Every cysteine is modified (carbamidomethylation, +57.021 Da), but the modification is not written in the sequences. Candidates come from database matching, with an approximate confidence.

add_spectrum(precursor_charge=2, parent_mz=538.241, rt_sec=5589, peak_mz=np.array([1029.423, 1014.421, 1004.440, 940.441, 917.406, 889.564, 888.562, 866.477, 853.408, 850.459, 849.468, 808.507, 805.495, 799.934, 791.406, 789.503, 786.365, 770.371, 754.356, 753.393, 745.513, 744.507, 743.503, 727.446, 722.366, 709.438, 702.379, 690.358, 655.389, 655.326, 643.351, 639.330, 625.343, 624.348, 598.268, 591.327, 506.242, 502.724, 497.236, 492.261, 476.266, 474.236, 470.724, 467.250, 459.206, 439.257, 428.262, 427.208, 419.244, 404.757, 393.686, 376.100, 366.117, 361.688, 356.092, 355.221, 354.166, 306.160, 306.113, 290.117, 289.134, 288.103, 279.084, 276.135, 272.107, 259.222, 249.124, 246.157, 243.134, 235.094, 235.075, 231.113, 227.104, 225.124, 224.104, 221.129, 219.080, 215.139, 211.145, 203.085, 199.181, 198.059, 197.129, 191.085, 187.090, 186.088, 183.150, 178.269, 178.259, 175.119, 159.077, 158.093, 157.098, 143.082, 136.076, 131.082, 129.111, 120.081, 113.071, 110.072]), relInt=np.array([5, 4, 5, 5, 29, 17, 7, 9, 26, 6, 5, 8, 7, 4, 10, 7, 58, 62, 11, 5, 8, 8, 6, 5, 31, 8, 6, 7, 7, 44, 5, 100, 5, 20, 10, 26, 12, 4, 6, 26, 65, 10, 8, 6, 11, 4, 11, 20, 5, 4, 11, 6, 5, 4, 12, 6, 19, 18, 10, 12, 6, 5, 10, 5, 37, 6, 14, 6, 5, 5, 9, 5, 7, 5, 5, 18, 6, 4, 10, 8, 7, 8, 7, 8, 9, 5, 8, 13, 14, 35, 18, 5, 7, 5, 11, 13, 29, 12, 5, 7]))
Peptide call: ASMM(+15.99)YGLMR
Confidence: 0.70
Other candidates: ASM(+15.99)MYGLMR (0.25)
Positional isomers that this scan does not fully resolve.
Measured neutral mass: 1074.467 Da
Assignments (first sequence):
175.119	y1
306.160	y2
419.244	y3
476.266	y4
639.330	y5
786.365	y6
393.686	y6++
917.406	y7
459.206	y7++
1004.440	y8
502.724	y8++
159.077	b2
290.117	b3
158.093	y1-NH3
289.134	y2-NH3
722.366	y6-CH4SO
361.688	y6-CH4SO++
853.408	y7-CH4SO
427.208	y7-CH4SO++
940.441	y8-CH4SO
470.724	y8-CH4SO++
272.107	b3-H2O
131.082	a2
506.242	parent-CH4SO++
366.117	int. SMM(+15.99)
136.076	immonium Y

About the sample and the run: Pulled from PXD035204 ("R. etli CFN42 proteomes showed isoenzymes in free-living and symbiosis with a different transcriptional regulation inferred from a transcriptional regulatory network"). The sample comes from Rhizobium etli CFN 42. Digestion protease: trypsin. The peptide ions were fragmented by HCD; the mass spectrometer was LTQ.